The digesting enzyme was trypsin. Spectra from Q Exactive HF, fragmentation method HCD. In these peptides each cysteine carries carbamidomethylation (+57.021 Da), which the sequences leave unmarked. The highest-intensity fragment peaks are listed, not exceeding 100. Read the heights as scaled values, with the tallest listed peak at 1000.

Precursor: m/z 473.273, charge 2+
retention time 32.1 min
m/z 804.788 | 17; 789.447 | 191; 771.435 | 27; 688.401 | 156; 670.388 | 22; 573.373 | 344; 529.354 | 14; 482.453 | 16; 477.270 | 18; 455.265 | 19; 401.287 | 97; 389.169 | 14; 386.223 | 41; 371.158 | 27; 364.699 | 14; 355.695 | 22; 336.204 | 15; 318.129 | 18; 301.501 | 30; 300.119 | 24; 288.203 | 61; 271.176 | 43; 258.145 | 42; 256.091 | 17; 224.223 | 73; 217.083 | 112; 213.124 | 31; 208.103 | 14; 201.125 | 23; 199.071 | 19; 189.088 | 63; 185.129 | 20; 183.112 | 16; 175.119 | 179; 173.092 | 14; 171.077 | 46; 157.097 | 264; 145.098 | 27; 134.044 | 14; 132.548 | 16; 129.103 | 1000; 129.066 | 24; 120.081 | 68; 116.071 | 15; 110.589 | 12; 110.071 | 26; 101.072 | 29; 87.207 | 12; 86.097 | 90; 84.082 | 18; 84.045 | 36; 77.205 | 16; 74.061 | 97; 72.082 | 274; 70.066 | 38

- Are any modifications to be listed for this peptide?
  No modification to report.

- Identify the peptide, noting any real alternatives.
  GVTDTAIIR - very strong, 99%

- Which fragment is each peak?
  72.082 imm(V) | 74.061 imm(T) | 86.097 imm(L/I) | 129.103 a2+ | 145.098 internal TA-CO | 157.097 b2+ | 173.092 internal TA | 175.119 y1+ | 183.112 internal VT-H2O | 185.129 internal AI | 189.088 internal TD-CO | 199.071 internal TD-H2O | 201.125 internal VT | 217.083 internal TD | 258.145 b3+ | 271.176 y2-NH3+ | 288.203 y2+ | 300.119 internal TDT-H2O | 318.129 internal TDT | 386.223 y7-H2O++ | 389.169 internal TDTA | 401.287 y3+ | 573.373 y5+ | 670.388 y6-H2O+ | 688.401 y6+ | 789.447 y7+

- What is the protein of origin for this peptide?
  Multifunctional oxoglutarate decarboxylase/oxoglutarate dehydrogenase thiamine pyrophosphate-binding subunit/dihydrolipoyllysine-residue succinyltransferase subunit (OGH68_24680, A0ABY6IBF5), residues 1157 to 1165.

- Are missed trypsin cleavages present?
  Zero.

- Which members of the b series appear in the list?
  b2 and b3.